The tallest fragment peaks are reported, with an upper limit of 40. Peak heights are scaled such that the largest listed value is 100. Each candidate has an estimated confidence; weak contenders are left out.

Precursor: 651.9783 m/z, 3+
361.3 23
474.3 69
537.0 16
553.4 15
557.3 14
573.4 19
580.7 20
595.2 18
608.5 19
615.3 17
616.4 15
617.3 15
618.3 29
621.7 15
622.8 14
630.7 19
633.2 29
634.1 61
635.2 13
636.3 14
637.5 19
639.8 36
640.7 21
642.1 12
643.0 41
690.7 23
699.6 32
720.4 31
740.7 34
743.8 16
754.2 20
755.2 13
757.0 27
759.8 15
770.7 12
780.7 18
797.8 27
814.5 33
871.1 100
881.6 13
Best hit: GAWLEYETDSNDVISVR
Estimated confidence: 90%
Chemical formula: C85H128N22O31
Protein match: DNA-directed RNA polymerase subunit beta (rpoB, Q18CF1)
Protein positions: 166-182
Measured neutral mass: 1952.913 Da
Order not shown by the fragments: G1-E5, T8-N11, S15-R17
Labelled peaks: 361.3 y3; 474.3 y4; 553.4 y10^2+; 557.3 b5; 573.4 y5; 634.1 b11^2+; 699.6 y12^2+; 720.4 b6; 740.7 b13^2+; 797.8 b14^2+; 881.6 b16-H2O^2+

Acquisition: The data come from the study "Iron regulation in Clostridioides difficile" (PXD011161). Taxonomy: Clostridioides difficile 050-P50-2011. Sample details: material: cells (cytoplasmic proteome); genotype: wild type; treatment: low iron; dose: 0.2 µM iron; time: exponential growth phase; medium: Clostridium difficile minimal medium (CDMM). Enzyme used for proteolysis: trypsin. Spectra from LTQ Orbitrap Elite, fragmentation method CID. Fragment tolerance: 0.5 m/z.